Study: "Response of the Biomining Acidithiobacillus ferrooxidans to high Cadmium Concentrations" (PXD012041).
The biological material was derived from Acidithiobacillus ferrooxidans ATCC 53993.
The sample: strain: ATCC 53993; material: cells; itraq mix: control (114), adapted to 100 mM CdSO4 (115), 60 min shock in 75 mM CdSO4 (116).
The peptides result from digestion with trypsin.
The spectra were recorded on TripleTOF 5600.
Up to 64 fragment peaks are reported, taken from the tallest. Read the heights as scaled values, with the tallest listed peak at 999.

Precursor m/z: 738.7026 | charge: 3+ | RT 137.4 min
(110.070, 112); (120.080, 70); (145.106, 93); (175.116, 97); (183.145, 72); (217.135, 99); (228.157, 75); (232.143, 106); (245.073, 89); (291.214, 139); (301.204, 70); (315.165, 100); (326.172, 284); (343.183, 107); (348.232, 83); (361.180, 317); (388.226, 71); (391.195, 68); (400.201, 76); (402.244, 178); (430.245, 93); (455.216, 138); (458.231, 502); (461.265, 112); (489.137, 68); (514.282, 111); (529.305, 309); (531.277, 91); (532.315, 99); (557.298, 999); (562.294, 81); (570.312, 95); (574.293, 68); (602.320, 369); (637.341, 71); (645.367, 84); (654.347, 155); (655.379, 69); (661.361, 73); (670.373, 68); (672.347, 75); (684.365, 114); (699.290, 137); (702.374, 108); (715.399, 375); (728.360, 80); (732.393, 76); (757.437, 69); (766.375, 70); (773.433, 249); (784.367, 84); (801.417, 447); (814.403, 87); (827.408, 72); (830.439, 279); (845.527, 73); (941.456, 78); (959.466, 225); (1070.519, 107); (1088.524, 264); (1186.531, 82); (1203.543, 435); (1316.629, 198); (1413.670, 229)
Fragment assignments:
| m/z | ion |
|---|---|
| 120.080 | imm. F |
| 145.106 | intact tag |
| 175.116 | y1 |
| 232.143 | b1 |
| 245.073 | int(DE) |
| 361.180 | b2 |
| 402.244 | y3 |
| 430.245 | a3 |
| 458.231 | b3 |
| 489.137 | int(DEED) |
| 529.305 | a4 |
| 531.277 | y4 |
| 557.298 | b4 |
| 602.320 | y5 |
| 654.347 | b5 |
| 715.399 | y6 |
| 801.417 | b6 |
| 830.439 | y7 |
| 941.456 | y8-18 |
| 959.466 | y8 |
| 1070.519 | y9-18 |
| 1088.524 | y9 |
| 1186.531 | y10-17 |
| 1203.543 | y10 |
| 1316.629 | y11 |
| 1413.670 | y12 |
Peptide matches:
- [+144.1021]-SEPVPFPLDEEDIAENLR - 0.99
PTMs: an iTRAQ 4-plex tag on the N-terminus | Elemental formula: C95[13C]3H152N23[15N]O34 | Error: -5.1 ppm | Cleavages seen: 16 of 17 | Protein's organism: Acidithiobacillus ferrooxidans | Precursor neutral mass: 2213.086 Da